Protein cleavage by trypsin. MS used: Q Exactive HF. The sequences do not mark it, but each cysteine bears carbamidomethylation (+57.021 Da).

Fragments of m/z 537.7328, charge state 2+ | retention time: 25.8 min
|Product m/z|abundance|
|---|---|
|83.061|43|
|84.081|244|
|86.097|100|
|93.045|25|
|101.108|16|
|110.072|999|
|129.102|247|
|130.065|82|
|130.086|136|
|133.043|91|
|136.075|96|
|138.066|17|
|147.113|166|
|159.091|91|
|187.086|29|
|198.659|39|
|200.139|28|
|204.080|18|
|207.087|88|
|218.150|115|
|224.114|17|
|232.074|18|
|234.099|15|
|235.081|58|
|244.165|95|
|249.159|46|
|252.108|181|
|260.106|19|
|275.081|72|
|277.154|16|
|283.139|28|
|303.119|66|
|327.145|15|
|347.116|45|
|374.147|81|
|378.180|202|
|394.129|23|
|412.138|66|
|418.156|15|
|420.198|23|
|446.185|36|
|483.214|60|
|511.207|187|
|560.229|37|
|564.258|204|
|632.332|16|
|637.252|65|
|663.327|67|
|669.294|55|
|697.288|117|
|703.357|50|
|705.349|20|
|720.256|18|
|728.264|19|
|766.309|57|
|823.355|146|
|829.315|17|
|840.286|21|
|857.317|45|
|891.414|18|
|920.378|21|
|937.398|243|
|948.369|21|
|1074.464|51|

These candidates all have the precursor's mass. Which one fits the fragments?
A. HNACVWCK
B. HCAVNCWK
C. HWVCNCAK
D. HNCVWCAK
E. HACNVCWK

Answer: D
Totals of matched b and y ions: 4 for A, 2 for B, 6 for C, 12 for D and 2 for E.

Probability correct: 99%
Marked peaks: imm H at 110.072 | y1-18 at 129.102 | imm K-17 at 84.081 | y7 at 937.398 | y4 at 564.258 | y3 at 378.180 | b4 at 511.207 | b2 at 252.108 | y1 at 147.113 | y6 at 823.355 | y1-17 at 130.086 | b5 at 697.288 | y2 at 218.150 | imm C(cam) at 133.043 | imm W at 159.091 | internal NCV at 374.147 | internal NC at 275.081 | y5 at 663.327 | b3 at 412.138 | a4 at 483.214 | b2-17 at 235.081 | a5 at 669.294 | p at 1074.464 | b6 at 857.317 | internal WC at 347.116 | internal NCVW at 560.229 | internal CVW at 446.185 | y2-18 at 200.139 | b3-18 at 394.129 | y7-17 at 920.378 | b6-17 at 840.286 | internal CV at 260.106 | internal CA at 232.074 | internal CA-28 at 204.080 | a2 at 224.114 | imm K at 101.108 | internal WCA at 418.156 | b2-18 at 234.099